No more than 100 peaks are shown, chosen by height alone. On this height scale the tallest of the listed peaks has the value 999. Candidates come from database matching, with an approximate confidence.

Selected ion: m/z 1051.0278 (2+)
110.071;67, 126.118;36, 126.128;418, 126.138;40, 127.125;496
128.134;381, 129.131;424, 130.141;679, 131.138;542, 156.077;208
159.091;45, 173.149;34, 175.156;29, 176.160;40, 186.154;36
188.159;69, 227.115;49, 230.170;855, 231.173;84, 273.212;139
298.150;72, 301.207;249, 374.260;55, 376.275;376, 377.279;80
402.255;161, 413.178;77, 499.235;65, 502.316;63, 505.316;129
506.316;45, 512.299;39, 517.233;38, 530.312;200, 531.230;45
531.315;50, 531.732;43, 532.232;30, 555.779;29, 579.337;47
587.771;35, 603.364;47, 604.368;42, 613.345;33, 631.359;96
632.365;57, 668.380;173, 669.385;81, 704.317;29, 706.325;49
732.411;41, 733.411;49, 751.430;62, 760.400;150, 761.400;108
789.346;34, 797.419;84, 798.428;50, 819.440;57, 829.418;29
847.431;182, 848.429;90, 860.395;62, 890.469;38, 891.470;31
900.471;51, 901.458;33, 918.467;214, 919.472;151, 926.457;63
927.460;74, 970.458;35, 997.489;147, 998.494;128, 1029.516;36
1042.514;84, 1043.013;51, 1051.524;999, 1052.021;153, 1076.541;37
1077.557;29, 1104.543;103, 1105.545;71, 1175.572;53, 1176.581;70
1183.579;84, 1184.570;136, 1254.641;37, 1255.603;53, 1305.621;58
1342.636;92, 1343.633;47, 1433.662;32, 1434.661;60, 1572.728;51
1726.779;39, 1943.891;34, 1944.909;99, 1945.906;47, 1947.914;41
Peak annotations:
y1+	376.275
y2+	505.316
y3+	668.380
y4+	797.419
y5+	926.457
y6+	997.489
y7+	1183.579
b1+	301.207
b2+	402.255
b3+	530.312
b4+	631.359
b5+	760.400
b6+	847.431
b7+	918.467
b8+	1104.543
b9+	1175.572
b11+	1433.662
b3-H2O+	512.299
b4-H2O+	613.345
b6-H2O+	829.418
b7-H2O+	900.471
b7-NH3+	901.458
a1+	273.212
a2+	374.260
a3+	502.316
a4+	603.364
a6+	819.440
a7+	890.469
parent-NH3++	1042.514
Imm-W	159.091
intact tag	230.170
reporter	126.118
reporter	126.128
reporter	127.125
reporter	128.134
reporter	129.131
reporter	130.141
reporter	131.138
intact tag isotope	231.173
y1+ isotope	377.279
y2+ isotope	506.316
b3+ isotope	531.315
b4+ isotope	632.365
y3+ isotope	669.385
b5+ isotope	761.400
y4+ isotope	798.428
b6+ isotope	848.429
a7+ isotope	891.470
b7+ isotope	919.472
y5+ isotope	927.460
y6+ isotope	998.494
parent-NH3++ isotope	1043.013
b8+ isotope	1105.545
b9+ isotope	1176.581
Possible identities:
1. (+229.16)-ATQTESAWAEEYEK(+229.16), very high
PTMs: a TMT 6/10/11-plex tag on the N-terminus and a TMT 6/10/11-plex tag on K14
Theoretical neutral mass: 2100.0417 Da
Mass error: -0.3 ppm
Bond coverage: 13 of 13
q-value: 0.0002
Source protein: Protein FAM117B (Fam117b, Q3U3E2)
Protein's organism: Mus musculus
Precursor neutral mass: 2100.041 Da

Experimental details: Species in the dataset: Homo sapiens and Mus musculus. The protease used was trypsin. How were the ions fragmented? By HCD.